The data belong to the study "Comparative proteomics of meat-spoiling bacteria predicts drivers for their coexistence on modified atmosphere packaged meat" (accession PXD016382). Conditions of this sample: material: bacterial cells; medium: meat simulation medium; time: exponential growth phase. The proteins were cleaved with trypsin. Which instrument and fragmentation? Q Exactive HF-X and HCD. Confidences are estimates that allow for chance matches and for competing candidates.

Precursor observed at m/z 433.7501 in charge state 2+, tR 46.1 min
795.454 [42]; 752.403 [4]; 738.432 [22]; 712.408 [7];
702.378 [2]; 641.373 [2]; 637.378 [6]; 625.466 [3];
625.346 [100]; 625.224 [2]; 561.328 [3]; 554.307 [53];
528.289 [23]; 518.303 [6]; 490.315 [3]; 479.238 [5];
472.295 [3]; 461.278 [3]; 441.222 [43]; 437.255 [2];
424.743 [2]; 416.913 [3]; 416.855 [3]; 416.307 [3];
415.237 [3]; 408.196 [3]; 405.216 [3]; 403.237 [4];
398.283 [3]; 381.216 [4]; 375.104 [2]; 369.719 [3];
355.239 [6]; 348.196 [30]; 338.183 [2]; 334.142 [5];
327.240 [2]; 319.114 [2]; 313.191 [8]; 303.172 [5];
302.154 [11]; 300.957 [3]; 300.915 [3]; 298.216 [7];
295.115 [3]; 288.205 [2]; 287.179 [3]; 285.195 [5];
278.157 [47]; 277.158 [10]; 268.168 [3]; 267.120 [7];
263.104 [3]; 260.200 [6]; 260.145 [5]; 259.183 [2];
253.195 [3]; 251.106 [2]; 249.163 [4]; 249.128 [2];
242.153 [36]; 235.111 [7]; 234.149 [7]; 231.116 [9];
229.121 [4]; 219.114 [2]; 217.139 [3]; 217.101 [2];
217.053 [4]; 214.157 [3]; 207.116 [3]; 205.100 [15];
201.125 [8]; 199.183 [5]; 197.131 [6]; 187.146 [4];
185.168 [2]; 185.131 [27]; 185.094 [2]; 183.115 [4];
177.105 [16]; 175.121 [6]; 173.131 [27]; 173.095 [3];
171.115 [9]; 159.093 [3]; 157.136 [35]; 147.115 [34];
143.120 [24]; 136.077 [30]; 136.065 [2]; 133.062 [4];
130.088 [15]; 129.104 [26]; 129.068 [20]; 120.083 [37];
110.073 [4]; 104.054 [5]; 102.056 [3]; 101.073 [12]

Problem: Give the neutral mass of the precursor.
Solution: It is 865.486 Da, since (m/z − 1.00728) × 2 gives that value.

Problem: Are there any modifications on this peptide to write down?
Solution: Nope.

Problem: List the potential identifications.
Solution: AGLALYMK
Estimated confidence: 99%
Next best: none close

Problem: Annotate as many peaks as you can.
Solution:
* 101.073 = a2
* 104.054 = immonium M
* 129.068 = b2
* 129.104 = y1-H2O
* 130.088 = y1-NH3
* 136.077 = immonium Y
* 143.120 = internal-GL-CO
* 147.115 = y1
* 157.136 = internal-LA-CO
* 171.115 = internal-GL
* 185.131 = internal-LA
* 214.157 = a3
* 242.153 = b3
* 249.163 = internal-LY-CO
* 260.145 = y2-H2O
* 267.120 = internal-YM-CO
* 277.158 = internal-LY
* 278.157 = y2
* 285.195 = a4
* 295.115 = internal-YM
* 298.216 = internal-LAL
* 313.191 = b4
* 348.196 = internal-ALY
* 355.239 = internal-GLAL
* 369.719 = y6++
* 424.743 = prec-H2O++
* 441.222 = y3
* 461.278 = internal-LALY
* 479.238 = internal-ALYM
* 554.307 = y4
* 625.346 = y5
* 702.378 = b7-H2O
* 738.432 = y6
* 795.454 = y7

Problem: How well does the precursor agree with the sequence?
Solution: We calculate m/z 433.7439, so the error is +14.4 ppm.

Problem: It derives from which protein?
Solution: Uncharacterized protein (KIJ12_01100, A0A9Q3SVU7, Leuconostoc gasicomitatum), residues 64 to 71 (not unique: other genes encoding it, 1).

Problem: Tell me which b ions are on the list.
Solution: b2, b3 and b4.